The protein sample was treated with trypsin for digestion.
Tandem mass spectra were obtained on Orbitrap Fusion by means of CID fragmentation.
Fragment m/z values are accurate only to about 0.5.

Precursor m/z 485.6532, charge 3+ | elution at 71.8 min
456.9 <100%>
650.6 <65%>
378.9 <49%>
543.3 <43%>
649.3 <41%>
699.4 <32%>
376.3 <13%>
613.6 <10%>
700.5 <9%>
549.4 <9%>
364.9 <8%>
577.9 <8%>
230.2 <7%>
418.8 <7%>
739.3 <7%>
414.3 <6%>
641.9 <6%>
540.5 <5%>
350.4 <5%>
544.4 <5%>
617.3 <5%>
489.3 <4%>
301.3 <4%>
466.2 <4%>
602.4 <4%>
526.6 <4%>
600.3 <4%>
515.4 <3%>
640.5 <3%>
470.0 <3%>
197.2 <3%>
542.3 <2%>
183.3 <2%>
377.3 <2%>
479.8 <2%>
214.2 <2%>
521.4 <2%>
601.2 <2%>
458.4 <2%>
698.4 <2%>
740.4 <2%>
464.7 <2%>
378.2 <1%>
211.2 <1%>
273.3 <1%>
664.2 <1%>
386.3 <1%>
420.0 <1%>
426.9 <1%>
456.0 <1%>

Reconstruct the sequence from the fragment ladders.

The precursor ion (m/z 485.6532, charge 3+) has a neutral mass of 1453.938 Da.

y ladder, read from the C-terminal end, beginning with water plus a proton (19.018):
y1 376.3: +357.3 = K(+229.16)
y2 489.3: +113.0 = L/I
y3 602.4: +113.1 = L/I
y4 699.4: +97.0 = P
Final y -> MH+: 755.5 = a gap (residues unknown)

b ladder, starting at 1.007 for a proton, read from the N-terminus:
b1 301.3: +300.3 = A with the terminal +229.16
b2 414.3: +113.0 = L/I
b3 543.3: +129.0 = E
b4 600.3: +57.0 = G

b 600.3 plus y 699.4 differs from the neutral mass plus two protons by 156.3 = R

Sequence matched: (tmt)-ALEGRPLLK(tmt) (theoretical mass 1453.939 Da). Caveat: nothing in these steps tells L from I.

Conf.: 99%
Fragment matches: 456.9 is y6++, 378.9 is b5++, 543.3 is b3, 699.4 is y4, 376.3 is y1, 700.5 is y4 M+1, 577.9 is y8++, 414.3 is b2, 540.5 is b8++, 350.4 is y4++, 544.4 is b3 M+1, 489.3 is y2, 301.3 is b1, 602.4 is y3, 600.3 is b4, 515.4 is a3, 377.3 is y1 M+1, 521.4 is y7++, 601.2 is b4 M+1